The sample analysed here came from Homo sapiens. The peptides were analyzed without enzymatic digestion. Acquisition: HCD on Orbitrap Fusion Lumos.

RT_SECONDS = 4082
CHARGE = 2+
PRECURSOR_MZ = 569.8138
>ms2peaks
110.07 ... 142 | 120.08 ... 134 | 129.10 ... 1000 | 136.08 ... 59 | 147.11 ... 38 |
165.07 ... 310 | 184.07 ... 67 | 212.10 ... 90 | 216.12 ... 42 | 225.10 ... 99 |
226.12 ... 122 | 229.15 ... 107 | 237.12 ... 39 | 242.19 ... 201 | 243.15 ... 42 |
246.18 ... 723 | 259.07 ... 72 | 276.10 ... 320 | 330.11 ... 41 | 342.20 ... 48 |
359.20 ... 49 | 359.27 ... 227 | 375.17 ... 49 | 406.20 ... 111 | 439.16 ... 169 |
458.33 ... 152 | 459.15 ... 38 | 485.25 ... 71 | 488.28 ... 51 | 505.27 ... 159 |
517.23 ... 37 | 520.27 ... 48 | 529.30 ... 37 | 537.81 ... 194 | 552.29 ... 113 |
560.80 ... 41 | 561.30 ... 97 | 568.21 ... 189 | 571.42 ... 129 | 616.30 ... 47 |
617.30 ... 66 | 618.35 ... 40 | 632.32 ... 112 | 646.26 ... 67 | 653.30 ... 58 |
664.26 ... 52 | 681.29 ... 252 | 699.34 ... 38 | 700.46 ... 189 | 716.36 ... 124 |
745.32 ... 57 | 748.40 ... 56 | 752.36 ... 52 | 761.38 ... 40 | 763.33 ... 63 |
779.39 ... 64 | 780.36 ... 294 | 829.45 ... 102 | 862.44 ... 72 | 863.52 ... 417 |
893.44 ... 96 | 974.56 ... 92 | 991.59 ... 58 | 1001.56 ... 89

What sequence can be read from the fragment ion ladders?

Precursor record: m/z 569.8138 | charge 2+ | neutral mass 1137.613 Da.

The y series goes from the C-terminus, and its starting value is water plus a proton (19.018):
y2 246.18: +227.16 = a gap, perhaps K + V
y3 359.27: +113.09 = L/I
y4 458.33: +99.06 = V
y5 571.42: +113.09 = L/I
y6 700.46: +129.04 = E
y7 863.52: +163.06 = Y
y8 991.59: +128.07 = Q
MH+ minus the last y ion: 147.03 = M(+15.99)

b series, N-terminal residue first, counted from a proton (1.007):
b2 276.10: +275.09 = a gap, perhaps M(+15.99) + Q
b3 439.16: +163.06 = Y
b4 568.21: +129.05 = E
b5 681.29: +113.08 = L/I
b6 780.36: +99.07 = V
b7 893.44: +113.08 = L/I
Last b -> MH+ - H2O (whole peptide): 227.17 = a gap, perhaps K + V

The steps fix M(+15.99)QYELVL<227.16>, where a mass stands for residues that they leave open. Any L could be I.

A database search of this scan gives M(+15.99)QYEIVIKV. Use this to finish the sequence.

227.16 Da is KV, whose residues add up to 227.163.
Its calculated mass is 1137.610 Da, and the precursor gives 1137.613.

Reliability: 99%
Assigned peaks: immonium Y at 136.08 | b2-CH4SO at 212.10 | y2-NH3 at 229.15 | internal IK at 242.19 | y2 at 246.18 | b2-NH3 at 259.07 | b2 at 276.10 | internal EIV at 342.20 | y3 at 359.27 | b3-CH4SO at 375.17 | internal YEI at 406.20 | b3 at 439.16 | y4 at 458.33 | internal YEIV at 505.27 | p-CH4SO++ at 537.81 | p-H2O++ at 560.80 | p-NH3++ at 561.30 | b4 at 568.21 | y5 at 571.42 | b5-CH4SO at 617.30 | a5 at 653.30 | b5-NH3 at 664.26 | b5 at 681.29 | y6 at 700.46 | b6-CH4SO at 716.36 | a6 at 752.36 | b6-NH3 at 763.33 | b6 at 780.36 | b7-CH4SO at 829.45 | y7 at 863.52 | b7 at 893.44 | y8-NH3 at 974.56 | y8 at 991.59